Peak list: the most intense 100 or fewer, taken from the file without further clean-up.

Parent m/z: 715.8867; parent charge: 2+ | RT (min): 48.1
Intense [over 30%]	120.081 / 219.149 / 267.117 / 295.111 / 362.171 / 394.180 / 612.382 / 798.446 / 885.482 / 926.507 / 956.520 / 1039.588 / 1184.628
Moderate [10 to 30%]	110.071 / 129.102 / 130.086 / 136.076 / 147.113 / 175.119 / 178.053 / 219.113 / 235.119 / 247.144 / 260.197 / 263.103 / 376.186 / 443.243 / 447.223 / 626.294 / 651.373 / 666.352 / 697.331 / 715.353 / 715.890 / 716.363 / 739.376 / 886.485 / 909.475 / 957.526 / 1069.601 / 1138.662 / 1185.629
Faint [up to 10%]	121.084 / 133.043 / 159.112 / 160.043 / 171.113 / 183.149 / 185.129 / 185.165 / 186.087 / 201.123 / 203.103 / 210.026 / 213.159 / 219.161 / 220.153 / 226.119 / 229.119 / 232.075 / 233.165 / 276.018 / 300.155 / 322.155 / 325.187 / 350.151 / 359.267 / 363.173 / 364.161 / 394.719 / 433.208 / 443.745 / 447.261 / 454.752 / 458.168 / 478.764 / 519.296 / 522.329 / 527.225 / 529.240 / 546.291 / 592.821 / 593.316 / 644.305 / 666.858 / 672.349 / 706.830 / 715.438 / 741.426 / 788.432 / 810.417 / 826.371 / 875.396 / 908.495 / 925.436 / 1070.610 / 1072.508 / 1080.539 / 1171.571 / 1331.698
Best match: VFDLAPHEYVLK
ID confidence: 99%
Lower-ranked matches: n/a
Precursor mass error: -1.2 ppm
Order taken from the database: none
Labelled peaks: 885.482 is y7+; 362.171 is b3+; 219.149 is a2+; 120.081 is Imm-F; 1184.628 is y10+; 956.520 is y8+; 886.485 is y7+ 13C; 247.144 is b2+; 147.113 is y1+; 626.294 is internal-PHEYV; 136.076 is Imm-Y; 443.243 is y7++; 376.186 is internal-FDL; 129.102 is y1-H2O+; 739.376 is internal-PHEYVL; 1185.629 is y10+ 13C; 1069.601 is y9+; 447.223 is internal-FDLA; 666.352 is y11++; 957.526 is y8+ 13C; 235.119 is internal-PH; 260.197 is y2+; 130.086 is y1-NH3+; 263.103 is internal-FD; 651.373 is y5+; 110.071 is Imm-H; 715.890 is precursor++; 788.432 is y6+; 522.329 is y4+; 229.119 is internal-DL; 1072.508 is b9+; 527.225 is internal-PHEY; 300.155 is internal-DLA; 201.123 is internal-DL-CO; 1171.571 is b10+; 185.165 is internal-VL-CO; 1331.698 is y11+; 363.173 is b3+ 13C; 592.821 is y10++; 121.084 is Imm-F 13C; 364.161 is internal-PHE; 478.764 is y8++; 213.159 is internal-VL; 546.291 is b5+; 394.719 is y6++; 185.129 is internal-LA; 529.240 is internal-HEYV; 1070.610 is y9+ 13C; 666.858 is y11++ 13C; 359.267 is y3+; 443.745 is y7++ 13C; 220.153 is a2+ 13C

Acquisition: Sample conditions: organism: Brassica napus; material: rapeseed protein isolate; extract: alkaline extraction, acid precipitation, soluble at pH 7.2, ultrafiltration 3 kDa. Digestion protease: trypsin. Instrument: Orbitrap Exploris 480, HCD.